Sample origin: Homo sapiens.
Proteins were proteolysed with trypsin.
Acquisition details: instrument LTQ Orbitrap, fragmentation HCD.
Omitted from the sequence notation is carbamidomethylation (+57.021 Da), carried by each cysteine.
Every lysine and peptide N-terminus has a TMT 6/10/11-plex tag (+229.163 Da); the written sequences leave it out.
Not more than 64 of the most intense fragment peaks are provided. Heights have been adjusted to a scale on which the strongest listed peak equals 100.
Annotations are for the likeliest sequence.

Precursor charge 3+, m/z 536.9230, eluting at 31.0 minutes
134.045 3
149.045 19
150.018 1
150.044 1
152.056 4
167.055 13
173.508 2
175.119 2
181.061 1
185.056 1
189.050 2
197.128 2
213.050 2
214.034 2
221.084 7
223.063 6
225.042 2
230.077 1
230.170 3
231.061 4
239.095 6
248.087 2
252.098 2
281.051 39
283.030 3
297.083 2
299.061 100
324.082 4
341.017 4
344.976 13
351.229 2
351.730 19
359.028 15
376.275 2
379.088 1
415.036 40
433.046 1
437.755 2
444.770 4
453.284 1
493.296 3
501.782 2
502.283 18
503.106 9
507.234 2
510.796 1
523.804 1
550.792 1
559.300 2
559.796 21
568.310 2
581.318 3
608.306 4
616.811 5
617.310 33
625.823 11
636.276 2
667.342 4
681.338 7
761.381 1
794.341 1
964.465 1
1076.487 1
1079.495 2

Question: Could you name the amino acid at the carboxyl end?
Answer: D, aspartate.

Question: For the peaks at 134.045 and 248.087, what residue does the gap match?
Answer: Observed difference: 114.042. Matching residue: asparagine (N). Residue mass: 114.043.

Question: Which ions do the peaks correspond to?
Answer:
y1	134.045
y2-H2O	230.077
intact tag	230.170
y2-NH3	231.061
y2	248.087
b2^2+	351.730
b3^2+	444.770
b4^2+	502.283
b5-H2O^2+	550.792
b5^2+	559.796
b6-H2O^2+	608.306
b6^2+	617.310
b7^2+	681.338

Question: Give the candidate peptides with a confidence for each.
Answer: KDWDDDQND
Assignment confidence: 99%

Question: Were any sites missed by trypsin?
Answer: Cleavage was missed after K1, for a total of 1.

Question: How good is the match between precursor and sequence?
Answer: The calculated m/z comes out at 536.9229, for an error of +0.2 ppm.

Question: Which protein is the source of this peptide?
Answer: T-complex protein 1 subunit theta (CCT8, P50990), residues 540 to 548.